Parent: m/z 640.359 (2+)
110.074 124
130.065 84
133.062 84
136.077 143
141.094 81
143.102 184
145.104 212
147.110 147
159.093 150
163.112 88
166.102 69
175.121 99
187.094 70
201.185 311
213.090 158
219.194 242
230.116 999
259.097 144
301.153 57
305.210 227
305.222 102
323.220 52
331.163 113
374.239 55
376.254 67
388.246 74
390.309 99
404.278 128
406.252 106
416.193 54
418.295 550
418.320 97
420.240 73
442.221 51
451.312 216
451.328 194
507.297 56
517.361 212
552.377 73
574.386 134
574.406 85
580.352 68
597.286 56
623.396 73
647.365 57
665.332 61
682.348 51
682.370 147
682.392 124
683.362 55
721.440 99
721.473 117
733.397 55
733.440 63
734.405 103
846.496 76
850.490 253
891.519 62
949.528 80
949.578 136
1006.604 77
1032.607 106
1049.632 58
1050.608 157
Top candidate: [iTRAQ8plex]-IVGFEVTPN, very strong
PTMs: an iTRAQ 8-plex tag on the N-terminus; Formula: C52[13C]7H94N13[15N]O17; Calculated mass: 1278.7127 Da; Explained intensity: 38%; Bonds covered: 7 of 8; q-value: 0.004; Measured neutral mass: 1278.703 Da; Cleavage: one end was not made by the enzyme; Order taken from the database: F4-E5
Explained peaks: 133.062 (y1) | 213.090 (y2-NH3) | 230.116 (y2) | 305.210 (tag ion) | 331.163 (y3) | 390.309 (a1) | 418.295 (b1) | 517.361 (b2) | 574.386 (b3) | 850.490 (b5) | 949.578 (b6) | 1032.607 (b7-H2O) | 1050.608 (b7)

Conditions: The sample is from Arachis hypogaea. Sample conditions: run type: fraction series; material: shell; extract: high-pH reversed-phase peptide fraction; itraq channels: mixed treatment conditions. Protease for the digest: trypsin. Acquired on TripleTOF 5600.